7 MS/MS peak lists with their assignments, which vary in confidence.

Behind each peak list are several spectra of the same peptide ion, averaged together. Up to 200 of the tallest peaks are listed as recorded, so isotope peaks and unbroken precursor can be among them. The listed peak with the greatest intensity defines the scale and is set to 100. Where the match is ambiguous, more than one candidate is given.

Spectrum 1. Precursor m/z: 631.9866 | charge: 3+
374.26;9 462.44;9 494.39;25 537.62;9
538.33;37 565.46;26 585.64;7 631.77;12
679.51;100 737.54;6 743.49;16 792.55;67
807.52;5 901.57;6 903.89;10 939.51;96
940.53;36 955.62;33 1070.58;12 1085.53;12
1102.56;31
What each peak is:
mz,ion
494.39,y(4)
565.46,y(5) +A
679.51,y(6) +N
792.55,y(7) +I
955.62,y(8) +Y
1070.58,y(9) +D
903.89,y(16)(2+)
939.51,b(9)
1102.56,b(10) +Y
807.52,b(8)-NH3
1085.53,b(10)-NH3
374.26,a(4)
940.53,b(9) 13C
Leading candidate: SSARPPNNDYINASFIK [90%]
Bonds covered: 7 of 16

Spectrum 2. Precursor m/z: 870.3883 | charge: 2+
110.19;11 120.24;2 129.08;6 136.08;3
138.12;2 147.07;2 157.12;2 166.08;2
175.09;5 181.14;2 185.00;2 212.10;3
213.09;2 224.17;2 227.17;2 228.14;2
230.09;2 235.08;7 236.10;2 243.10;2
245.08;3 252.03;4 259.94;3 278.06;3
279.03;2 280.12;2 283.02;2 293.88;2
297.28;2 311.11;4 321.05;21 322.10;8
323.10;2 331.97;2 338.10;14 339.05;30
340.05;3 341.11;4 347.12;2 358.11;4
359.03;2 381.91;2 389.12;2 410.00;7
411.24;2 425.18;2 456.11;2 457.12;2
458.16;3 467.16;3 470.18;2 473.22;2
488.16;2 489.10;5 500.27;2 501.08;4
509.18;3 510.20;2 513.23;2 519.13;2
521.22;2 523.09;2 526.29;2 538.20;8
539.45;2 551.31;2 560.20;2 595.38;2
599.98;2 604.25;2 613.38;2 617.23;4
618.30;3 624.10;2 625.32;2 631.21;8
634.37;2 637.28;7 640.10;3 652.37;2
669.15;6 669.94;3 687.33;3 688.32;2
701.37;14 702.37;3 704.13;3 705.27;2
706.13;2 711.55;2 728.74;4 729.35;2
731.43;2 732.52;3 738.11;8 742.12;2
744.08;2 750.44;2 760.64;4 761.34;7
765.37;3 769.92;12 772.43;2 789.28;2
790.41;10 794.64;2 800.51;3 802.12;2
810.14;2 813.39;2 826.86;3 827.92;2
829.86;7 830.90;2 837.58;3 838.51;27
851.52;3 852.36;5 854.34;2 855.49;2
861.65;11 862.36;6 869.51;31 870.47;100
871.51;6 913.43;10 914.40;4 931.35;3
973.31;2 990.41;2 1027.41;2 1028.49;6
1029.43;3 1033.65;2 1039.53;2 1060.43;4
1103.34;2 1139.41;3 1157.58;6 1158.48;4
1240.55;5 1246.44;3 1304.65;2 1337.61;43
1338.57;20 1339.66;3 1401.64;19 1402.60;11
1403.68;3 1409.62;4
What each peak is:
mz,ion
175.09,y(1) +R
338.10,y(2) +Y
467.16,y(3) +E
538.20,y(4) +A
637.28,y(5) +V
750.44,y(6) +L
913.43,y(7) +Y
1028.49,y(8) +D
1157.58,y(9) +E
1401.64,y(11) +PM(+15.99)
701.37,y(11)(2+)
769.92,y(12)(2+) +H
339.05,b(3) +SNH
990.41,b(8)
1103.34,b(9) +L
1402.60,b(12) +VAE
521.22,y(4)-NH3
185.00,b(2)-NH3
321.05,b(3)-H2O
973.31,b(8)-NH3
311.11,a(3)
861.65,prec-H2O(2+)
862.36,prec-NH3(2+)
110.19,imm(H)
136.08,imm(Y)
914.40,y(7) 13C
1029.43,y(8) 13C
1158.48,y(9) 13C
1403.68,b(12) 13C
Leading candidate: SNHPM(+15.99)EDYLVAEYR [99%]
Bonds covered: 11 of 13

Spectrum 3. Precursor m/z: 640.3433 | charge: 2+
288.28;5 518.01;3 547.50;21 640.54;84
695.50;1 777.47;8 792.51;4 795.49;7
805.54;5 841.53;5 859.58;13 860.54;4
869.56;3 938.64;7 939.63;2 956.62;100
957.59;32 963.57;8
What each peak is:
mz,ion
859.58,y(8)
956.62,y(9) +P
547.50,y(10)(2+) +H
795.49,b(7)
963.57,b(9) +PA
518.01,b(10)(2+) +A
841.53,y(8)-H2O
938.64,y(9)-H2O
777.47,b(7)-H2O
860.54,y(8) 13C
957.59,y(9) 13C
Leading candidate: SVHPTWSPAAVK [99%]
Bonds covered: 6 of 11

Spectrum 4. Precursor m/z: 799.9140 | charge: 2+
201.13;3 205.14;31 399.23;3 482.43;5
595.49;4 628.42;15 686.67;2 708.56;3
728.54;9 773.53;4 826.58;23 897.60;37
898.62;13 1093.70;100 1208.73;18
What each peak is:
mz,ion
628.42,y(5)
826.58,y(7) +VV
897.60,y(8) +A
1093.70,y(10) +PV
1208.73,y(11) +D
773.53,b(8)
482.43,y(4)-NH3
205.14,a(2)
898.62,y(8) 13C
Leading candidate: TMSADPVAVVELPNR [90%]
Bonds covered: 5 of 14

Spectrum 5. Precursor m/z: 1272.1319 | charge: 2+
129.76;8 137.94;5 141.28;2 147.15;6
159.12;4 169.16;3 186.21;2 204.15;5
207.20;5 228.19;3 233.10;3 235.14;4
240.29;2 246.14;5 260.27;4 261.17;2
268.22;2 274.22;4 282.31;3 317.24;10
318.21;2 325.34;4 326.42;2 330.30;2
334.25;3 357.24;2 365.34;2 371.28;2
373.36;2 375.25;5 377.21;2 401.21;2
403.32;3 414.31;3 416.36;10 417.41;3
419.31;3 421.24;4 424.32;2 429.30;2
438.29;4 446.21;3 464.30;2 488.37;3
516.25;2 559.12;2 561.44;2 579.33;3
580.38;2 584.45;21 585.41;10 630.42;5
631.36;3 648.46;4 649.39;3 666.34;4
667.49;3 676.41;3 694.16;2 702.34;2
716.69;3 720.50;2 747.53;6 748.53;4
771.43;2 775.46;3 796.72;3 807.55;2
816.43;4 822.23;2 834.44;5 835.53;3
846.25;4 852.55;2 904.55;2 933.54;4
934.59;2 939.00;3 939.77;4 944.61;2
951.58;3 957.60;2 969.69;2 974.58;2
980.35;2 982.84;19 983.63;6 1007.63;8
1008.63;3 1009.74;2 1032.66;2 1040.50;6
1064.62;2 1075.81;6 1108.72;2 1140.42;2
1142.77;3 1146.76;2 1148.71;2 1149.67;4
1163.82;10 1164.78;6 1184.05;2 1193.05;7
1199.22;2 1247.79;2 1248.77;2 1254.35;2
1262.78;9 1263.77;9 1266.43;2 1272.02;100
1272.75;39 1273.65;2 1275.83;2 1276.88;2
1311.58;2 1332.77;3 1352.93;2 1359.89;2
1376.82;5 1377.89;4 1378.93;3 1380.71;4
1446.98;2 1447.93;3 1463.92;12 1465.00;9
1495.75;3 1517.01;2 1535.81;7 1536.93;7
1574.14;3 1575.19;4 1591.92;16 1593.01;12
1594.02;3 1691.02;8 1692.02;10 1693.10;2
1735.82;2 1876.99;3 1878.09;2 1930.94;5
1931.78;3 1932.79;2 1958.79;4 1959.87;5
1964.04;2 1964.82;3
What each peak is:
mz,ion
147.15,y(1) +K
260.27,y(2) +I
317.24,y(3) +G
416.36,y(4) +V
584.45,y(6) +PA
747.53,y(7) +Y
1007.63,y(9) +PY
1163.82,y(10) +R
1262.78,y(11) +V
1692.02,y(15)
1878.09,y(16) +W
939.77,y(16)(2+)
1193.05,y(21)(2+)
246.14,b(3) +SAS
464.30,b(5) +FA
579.33,b(6) +D
666.34,b(7) +S
852.55,b(8) +W
951.58,b(9) +V
1380.71,b(13)
1959.87,b(17)
228.19,b(3)-H2O
375.25,b(4)-H2O
446.21,b(5)-H2O
834.44,b(8)-H2O
933.54,b(9)-H2O
417.41,y(4) 13C
585.41,y(6) 13C
934.59,b(9)-H2O 13C
1008.63,y(9) 13C
1164.78,y(10) 13C
1263.77,y(11) 13C
1693.10,y(15) 13C
Leading candidate: SASFADSWVQSN(+0.98)VRPYYPAVGIK [75%]; or SASFADSWVQ(+0.98)SNVRPYYPAVGIK [20%]
Positional isomers that this scan does not fully resolve.

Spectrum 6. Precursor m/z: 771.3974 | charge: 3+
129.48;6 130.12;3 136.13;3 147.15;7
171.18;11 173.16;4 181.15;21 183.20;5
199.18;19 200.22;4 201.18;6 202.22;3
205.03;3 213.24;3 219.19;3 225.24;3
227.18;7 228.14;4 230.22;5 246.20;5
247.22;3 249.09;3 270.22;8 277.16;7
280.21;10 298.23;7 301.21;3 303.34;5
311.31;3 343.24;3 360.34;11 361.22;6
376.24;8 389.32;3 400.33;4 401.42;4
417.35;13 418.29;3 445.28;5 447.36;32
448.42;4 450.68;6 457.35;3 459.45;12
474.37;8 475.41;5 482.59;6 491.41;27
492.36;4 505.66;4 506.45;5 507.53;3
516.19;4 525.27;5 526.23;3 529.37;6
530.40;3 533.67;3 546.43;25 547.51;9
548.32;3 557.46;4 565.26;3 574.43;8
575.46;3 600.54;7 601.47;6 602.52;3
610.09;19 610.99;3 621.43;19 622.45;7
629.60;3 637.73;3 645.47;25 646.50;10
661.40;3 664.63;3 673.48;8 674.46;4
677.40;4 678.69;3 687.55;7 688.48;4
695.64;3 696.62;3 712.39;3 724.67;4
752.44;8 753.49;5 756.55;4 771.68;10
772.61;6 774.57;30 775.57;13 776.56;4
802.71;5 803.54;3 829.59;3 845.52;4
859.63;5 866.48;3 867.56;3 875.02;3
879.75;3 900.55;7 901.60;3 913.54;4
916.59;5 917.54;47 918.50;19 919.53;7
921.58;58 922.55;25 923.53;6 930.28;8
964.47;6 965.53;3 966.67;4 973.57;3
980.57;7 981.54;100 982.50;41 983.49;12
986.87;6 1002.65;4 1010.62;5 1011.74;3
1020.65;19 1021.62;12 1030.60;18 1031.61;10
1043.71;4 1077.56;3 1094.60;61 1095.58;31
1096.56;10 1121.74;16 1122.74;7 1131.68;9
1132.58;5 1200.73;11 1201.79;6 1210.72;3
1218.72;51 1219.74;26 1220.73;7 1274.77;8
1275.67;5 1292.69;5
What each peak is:
mz,ion
147.15,y(1) +K
246.20,y(2) +V
303.34,y(3) +G
360.34,y(4) +G
447.36,y(5) +S
546.43,y(6) +V
645.47,y(7) +V
774.57,y(8) +E
921.58,y(9) +F
1020.65,y(10) +V
1121.74,y(11) +T
1218.72,y(12) +P
610.09,y(12)(2+)
270.22,b(2) +RL
417.35,b(3) +F
474.37,b(4) +G
621.43,b(5) +M(+15.99)
752.44,b(6) +M
866.48,b(7) +N
981.54,b(8) +D
491.41,b(8)(2+)
1094.60,b(9) +L
1292.69,b(11) +PT
756.55,y(8)-H2O
1200.73,y(12)-H2O
400.33,b(3)-NH3
389.32,a(3)
418.29,b(3) 13C
448.42,y(5) 13C
547.51,y(6) 13C
622.45,b(5) 13C
646.50,y(7) 13C
753.49,b(6) 13C
775.57,y(8) 13C
922.55,y(9) 13C
982.50,b(8) 13C
1021.62,y(10) 13C
1095.58,b(9) 13C
1122.74,y(11) 13C
1201.79,y(12)-H2O 13C
1219.74,y(12) 13C
Leading candidate: RLFGM(+15.99)MNDLPTVFEVVSGGVK [85%]; or RLFGMM(+15.99)NDLPTVFEVVSGGVK [15%]
Positional isomers that this scan does not fully resolve.
Bonds covered: 19 of 20

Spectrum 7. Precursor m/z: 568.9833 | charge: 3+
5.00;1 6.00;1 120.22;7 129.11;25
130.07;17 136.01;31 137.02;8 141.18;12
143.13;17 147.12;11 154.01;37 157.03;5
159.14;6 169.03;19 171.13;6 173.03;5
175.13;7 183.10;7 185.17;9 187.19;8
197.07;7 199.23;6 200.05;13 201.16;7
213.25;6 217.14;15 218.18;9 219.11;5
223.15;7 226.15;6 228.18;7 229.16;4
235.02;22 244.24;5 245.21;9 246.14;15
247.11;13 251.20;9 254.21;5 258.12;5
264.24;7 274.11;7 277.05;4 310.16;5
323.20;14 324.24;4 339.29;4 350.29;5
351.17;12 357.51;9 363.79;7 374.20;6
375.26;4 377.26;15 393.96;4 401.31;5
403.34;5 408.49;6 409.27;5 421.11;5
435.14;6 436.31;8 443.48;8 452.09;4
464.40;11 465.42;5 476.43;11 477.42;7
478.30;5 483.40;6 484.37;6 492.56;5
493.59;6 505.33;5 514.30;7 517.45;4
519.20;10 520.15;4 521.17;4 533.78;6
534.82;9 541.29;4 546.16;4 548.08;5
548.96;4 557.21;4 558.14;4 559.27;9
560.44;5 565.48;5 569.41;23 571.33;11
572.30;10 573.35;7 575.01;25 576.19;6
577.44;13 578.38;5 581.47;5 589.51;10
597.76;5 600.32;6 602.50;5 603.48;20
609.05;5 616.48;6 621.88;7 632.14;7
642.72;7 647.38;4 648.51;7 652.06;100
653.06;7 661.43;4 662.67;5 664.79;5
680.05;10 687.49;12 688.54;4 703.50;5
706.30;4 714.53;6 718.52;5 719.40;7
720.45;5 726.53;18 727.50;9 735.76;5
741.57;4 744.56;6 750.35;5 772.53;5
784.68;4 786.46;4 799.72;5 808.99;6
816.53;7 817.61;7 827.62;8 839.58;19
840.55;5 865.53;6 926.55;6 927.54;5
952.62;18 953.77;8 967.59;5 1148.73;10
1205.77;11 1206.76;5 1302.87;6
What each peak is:
mz,ion
147.12,y(1) +K
377.26,y(3) +TE
476.43,y(4) +V
589.51,y(5) +I
726.53,y(6) +H
839.58,y(7) +I
952.62,y(8) +L
1148.73,y(10) +PV
575.01,y(10)(2+)
1205.77,y(11) +G
603.48,y(11)(2+)
1302.87,y(12) +P
652.06,y(12)(2+)
687.49,y(13)(2+) +A
235.02,b(2) +SM(+15.99)
557.21,b(6)
559.27,b(11)(2+)
129.11,y(1)-H2O
571.33,y(5)-H2O
217.14,b(2)-H2O
727.50,y(6) 13C
840.55,y(7) 13C
953.77,y(8) 13C
1206.76,y(11) 13C
Leading candidate: SM(+15.99)PAPGPVLIHIVTEK [99%]
Bonds covered: 12 of 15

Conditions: Material from Zea mays was analysed. Dissociation method: HCD. Fragment m/z values are accurate only to about 0.5.